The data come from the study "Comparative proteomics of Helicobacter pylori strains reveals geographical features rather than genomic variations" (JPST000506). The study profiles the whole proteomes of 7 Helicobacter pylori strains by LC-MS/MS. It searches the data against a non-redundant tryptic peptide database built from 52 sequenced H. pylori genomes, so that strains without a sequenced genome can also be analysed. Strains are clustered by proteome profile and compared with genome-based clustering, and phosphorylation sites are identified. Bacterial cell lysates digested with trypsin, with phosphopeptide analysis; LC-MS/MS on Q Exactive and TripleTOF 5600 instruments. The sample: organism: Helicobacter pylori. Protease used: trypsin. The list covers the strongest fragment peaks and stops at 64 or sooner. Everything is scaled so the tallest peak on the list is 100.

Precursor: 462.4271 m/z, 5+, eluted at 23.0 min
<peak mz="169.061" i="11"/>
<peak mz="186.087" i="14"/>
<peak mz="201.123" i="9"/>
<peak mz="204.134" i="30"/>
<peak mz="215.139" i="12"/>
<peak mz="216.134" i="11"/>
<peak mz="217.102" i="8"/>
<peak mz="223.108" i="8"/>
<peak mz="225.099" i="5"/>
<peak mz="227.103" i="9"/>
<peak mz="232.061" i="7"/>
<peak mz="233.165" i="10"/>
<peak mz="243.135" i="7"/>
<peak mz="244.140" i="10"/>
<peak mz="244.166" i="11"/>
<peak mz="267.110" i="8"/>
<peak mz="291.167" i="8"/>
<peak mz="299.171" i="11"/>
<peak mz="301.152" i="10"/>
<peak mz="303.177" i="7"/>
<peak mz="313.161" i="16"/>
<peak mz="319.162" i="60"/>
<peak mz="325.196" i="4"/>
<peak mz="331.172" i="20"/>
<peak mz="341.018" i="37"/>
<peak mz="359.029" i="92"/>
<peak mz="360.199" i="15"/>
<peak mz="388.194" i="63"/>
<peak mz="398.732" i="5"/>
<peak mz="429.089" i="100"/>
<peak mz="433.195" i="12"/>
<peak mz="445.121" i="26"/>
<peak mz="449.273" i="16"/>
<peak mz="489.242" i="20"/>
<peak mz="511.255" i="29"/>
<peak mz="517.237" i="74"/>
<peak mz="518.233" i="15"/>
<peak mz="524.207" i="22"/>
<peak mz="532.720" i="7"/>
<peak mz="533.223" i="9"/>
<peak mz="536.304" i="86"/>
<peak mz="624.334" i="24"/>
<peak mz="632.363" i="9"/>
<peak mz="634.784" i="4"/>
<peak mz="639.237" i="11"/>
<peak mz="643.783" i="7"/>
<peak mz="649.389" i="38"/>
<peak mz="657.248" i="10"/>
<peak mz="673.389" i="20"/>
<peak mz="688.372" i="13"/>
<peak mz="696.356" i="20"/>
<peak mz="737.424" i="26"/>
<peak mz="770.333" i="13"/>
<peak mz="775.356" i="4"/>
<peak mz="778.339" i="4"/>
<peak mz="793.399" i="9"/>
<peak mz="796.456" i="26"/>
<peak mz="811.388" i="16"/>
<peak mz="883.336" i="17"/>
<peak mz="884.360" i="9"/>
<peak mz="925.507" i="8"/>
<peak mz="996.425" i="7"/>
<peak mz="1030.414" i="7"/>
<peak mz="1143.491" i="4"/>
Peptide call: RSSGELESHTDSPEFISSSKK (prob. 99%)
Modifications: none
Theoretical neutral mass: 2307.0979 Da
Mass error: +0.5 ppm
Intensity explained: 37%
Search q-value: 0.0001
Fragment matches:
449.27	y4
536.30	y5
649.39	y6
325.20	y6(2+)
796.46	y7
398.73	y7(2+)
925.51	y8
244.14	b2
331.17	b3
388.19	b4
517.24	b5
643.78	b12(2+)
216.13	y4-H2O(2+)
632.36	y6-NH3
313.16	b3-H2O
186.09	b4-NH3(2+)
634.78	b12-H2O(2+)
303.18	a3
360.20	a4
489.24	a5